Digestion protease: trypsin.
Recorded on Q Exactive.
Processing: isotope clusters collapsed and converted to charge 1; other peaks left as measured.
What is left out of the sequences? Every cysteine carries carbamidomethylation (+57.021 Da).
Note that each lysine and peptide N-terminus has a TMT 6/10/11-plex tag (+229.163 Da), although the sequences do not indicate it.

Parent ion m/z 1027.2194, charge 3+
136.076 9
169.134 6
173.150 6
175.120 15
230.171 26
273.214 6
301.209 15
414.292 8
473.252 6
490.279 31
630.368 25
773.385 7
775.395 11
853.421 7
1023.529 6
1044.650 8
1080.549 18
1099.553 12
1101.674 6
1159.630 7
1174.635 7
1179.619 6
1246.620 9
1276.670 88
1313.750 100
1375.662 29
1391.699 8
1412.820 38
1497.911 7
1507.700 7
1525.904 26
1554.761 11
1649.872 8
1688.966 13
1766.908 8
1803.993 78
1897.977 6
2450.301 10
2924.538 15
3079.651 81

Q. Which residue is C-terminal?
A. R (arginine).

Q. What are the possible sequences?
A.
#1 ALTDGKGPDVIYDPVGGIYAEPAFR 0.99

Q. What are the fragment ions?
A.
b9: 1313.750
y12: 1276.670
parent: 3079.651
b13: 1803.993
b10: 1412.820
y4: 490.279
cleaved tag: 230.171
b11: 1525.904
b4: 630.368
y10: 1080.549
b1: 301.209
y1: 175.120
b12: 1688.966
y14: 1554.761
y21: 2450.301
Imm-Y: 136.076
b6: 1044.650
y13: 1391.699
b2: 414.292
y16: 1766.908
y7: 853.421
a11: 1497.911
y4-NH3: 473.252
b7: 1101.674
a1: 273.214
y9: 1023.529
y11: 1179.619

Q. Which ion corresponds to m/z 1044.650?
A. m/z 1044.650 is identified as b6, representing the first 6 residues (ALTDGK), charge 1+.

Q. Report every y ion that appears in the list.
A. y1, y4, y7, y9, y10, y11, y12, y13, y14, y16 and y21.